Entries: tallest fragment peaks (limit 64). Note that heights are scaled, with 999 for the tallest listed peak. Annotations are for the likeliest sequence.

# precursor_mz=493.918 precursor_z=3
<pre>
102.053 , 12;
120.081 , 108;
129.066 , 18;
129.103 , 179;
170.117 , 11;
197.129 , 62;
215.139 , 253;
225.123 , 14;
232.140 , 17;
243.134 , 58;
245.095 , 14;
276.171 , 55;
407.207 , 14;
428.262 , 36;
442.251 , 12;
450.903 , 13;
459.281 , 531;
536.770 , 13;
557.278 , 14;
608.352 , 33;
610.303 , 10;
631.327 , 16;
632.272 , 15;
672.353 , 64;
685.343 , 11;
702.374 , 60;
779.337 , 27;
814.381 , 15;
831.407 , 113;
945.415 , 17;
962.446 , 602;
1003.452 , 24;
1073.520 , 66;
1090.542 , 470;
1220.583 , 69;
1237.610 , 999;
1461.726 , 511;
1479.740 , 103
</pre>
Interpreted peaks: 102.053 [a1], 120.081 [immonium F], 215.139 [a2], 225.123 [b2-H2O], 232.140 [y2], 243.134 [b2], 276.171 [int FK], 442.251 [y4-NH3], 450.903 [y11³⁺], 459.281 [y4], 536.770 [y9-H2O²⁺], 557.278 [y5-NH3], 610.303 [y10-H2O²⁺], 631.327 [b5-H2O], 685.343 [y6-NH3], 814.381 [y7-NH3], 831.407 [y7], 945.415 [y8-NH3], 962.446 [y8], 1003.452 [b8-H2O], 1073.520 [y9-NH3], 1090.542 [y9], 1220.583 [y10-NH3], 1237.610 [y10], 1479.740 [p]
Rank 1: EIFKMEQDARGR
Est. probability: 99%
Modifications: none
Calculated monoisotopic mass: 1478.7300 Da
Intensity explained: 78%
Backbone bonds with an ion: 7 of 11
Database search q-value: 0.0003
Protein match: Protein APCDD1 (APCDD1, Q8J025)
Protein's organism: Homo sapiens
Observed mass: 1478.732 Da

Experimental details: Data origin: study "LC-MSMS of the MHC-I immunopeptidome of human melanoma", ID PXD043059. The sample is from Homo sapiens. Recorded for this sample: extract: MHC class I immunoprecipitated peptides. Data were acquired on peptides that had not been treated with a protease. The measurements were made on orbitrap.